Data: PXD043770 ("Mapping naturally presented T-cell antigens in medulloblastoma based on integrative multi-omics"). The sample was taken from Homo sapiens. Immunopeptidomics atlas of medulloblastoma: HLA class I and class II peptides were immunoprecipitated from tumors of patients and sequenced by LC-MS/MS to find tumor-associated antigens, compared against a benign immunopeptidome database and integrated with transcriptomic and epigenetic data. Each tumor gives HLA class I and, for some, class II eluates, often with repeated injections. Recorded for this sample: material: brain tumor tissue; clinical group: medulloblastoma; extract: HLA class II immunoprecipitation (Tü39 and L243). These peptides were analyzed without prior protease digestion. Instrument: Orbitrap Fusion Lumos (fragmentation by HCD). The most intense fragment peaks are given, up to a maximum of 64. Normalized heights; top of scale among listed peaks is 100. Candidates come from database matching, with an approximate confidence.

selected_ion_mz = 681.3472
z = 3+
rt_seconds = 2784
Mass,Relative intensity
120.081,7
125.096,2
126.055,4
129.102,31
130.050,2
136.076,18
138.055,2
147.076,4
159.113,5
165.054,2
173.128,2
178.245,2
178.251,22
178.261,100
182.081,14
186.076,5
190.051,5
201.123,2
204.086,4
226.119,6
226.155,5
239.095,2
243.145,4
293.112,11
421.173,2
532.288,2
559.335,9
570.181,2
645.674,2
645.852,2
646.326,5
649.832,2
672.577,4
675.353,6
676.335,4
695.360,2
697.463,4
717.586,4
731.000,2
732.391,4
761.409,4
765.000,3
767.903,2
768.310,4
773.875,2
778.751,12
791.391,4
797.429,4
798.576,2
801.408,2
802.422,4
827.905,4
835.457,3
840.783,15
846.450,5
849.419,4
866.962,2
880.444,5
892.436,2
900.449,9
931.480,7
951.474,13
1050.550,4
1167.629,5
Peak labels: {"y1 +Y": 182.081, "y7": 880.444, "y8 +A": 951.474, "y9 +V": 1050.550, "y15^2": 900.449, "b2 +KN": 243.145, "b11^2": 646.326, "b14^2 +KAL": 802.422, "y2-H2O": 293.112, "y3-H2O": 421.173, "b2-NH3": 226.119, "prec-H2O^3": 675.353, "immonium F": 120.081, "immonium Y": 136.076}
Best match: KNPKFM(+15.99)ETVAEKALQEY
ID confidence: highly likely, 90%
Molecular formula: C91H144N22O29S; Precursor error: +0.4 ppm; Explained intensity: 24%; Bonds covered: 7 of 16; Source protein: Clusterin (CLU, P10909); Residues: 426-442; Measured neutral mass: 2041.020 Da; Order not fixed by the main ion series: K1-N2, P3-T8, K12-L14, Q15-E16